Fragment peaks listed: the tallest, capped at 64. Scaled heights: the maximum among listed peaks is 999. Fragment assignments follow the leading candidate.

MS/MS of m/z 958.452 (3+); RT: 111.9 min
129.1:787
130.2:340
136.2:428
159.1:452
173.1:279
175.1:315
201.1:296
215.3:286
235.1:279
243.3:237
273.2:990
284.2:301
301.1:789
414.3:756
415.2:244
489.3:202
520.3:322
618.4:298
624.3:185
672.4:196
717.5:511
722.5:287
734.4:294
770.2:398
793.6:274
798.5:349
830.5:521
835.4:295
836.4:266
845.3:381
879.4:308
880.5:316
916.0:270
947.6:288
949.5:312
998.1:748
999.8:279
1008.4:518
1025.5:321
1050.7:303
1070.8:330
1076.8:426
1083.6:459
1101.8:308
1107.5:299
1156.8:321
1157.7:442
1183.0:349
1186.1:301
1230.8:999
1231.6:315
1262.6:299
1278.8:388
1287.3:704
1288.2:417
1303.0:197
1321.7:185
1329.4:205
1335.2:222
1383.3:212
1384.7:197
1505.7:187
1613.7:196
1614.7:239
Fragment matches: 136.2 [Y immonium] | 159.1 [W immonium] | 175.1 [y(1)] | 273.2 [a(2)] | 301.1 [b(2)] | 414.3 [b(3)] | 415.2 [b(3) isotope] | 489.3 [y(3)] | 618.4 [y(4)] | 672.4 [b(11)-H2O^2] | 717.5 [y(5)] | 845.3 [y(6)] | 879.4 [b(7)] | 949.5 [y(14)^2] | 998.1 [y(15)^2] | 1008.4 [y(7)] | 1083.6 [y(17)^2] | 1156.8 [y(18)^2] | 1230.8 [y(19)^2] | 1287.3 [y(20)^2] | 1613.7 [y(12)] | 1614.7 [y(12) isotope]
Matches:
#1 NWLFFGNPHFTEDFLYQVEWQR	99%
Modifications: none | Formula: C139H181N33O35 | Explained intensity: 44% | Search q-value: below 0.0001 | Observed mass: 2872.334 Da

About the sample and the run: Enzyme used for proteolysis: trypsin. The instrument was Orbitrap Fusion, and the fragmentation method was HCD. Fragments were measured at unit resolution, so match them within 0.5 m/z.